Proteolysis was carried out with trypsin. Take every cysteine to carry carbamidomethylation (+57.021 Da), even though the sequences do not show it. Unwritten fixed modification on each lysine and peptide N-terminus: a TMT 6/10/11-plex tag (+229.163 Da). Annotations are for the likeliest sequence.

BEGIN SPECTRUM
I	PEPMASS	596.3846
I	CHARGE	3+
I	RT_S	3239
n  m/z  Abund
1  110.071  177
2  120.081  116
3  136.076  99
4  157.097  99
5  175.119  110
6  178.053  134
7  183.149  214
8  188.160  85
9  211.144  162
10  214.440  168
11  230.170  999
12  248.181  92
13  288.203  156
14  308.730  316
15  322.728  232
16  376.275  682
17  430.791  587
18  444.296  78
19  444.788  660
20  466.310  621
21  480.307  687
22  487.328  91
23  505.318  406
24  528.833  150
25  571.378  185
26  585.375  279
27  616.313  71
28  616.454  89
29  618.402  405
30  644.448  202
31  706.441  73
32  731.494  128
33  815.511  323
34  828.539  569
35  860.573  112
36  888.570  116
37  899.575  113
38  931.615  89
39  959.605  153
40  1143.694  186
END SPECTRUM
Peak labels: immonium F at 120.081; internal-PL-28 at 183.149; internal-PL at 211.144; whole tag at 230.170; b2^2+ at 322.728; y1 at 376.275; b4^2+ at 444.788; b5^2+ at 480.307; y2 at 505.318; b6^2+ at 528.833; b7^2+ at 585.375; a2 at 616.454; y3 at 618.402; b2 at 644.448; b9^2+ at 706.441; y5 at 828.539; a4 at 860.573; b4 at 888.570; y6 at 899.575; a5 at 931.615; b5 at 959.605; y8 at 1143.694
Top hit: GKPFAPLLEK
Confidence: almost certain
Modifications: only the fixed ones
Elemental formula: C77[13C]12H146N15[15N]3O19
Error: -0.3 ppm
Cleavages seen: 7 of 9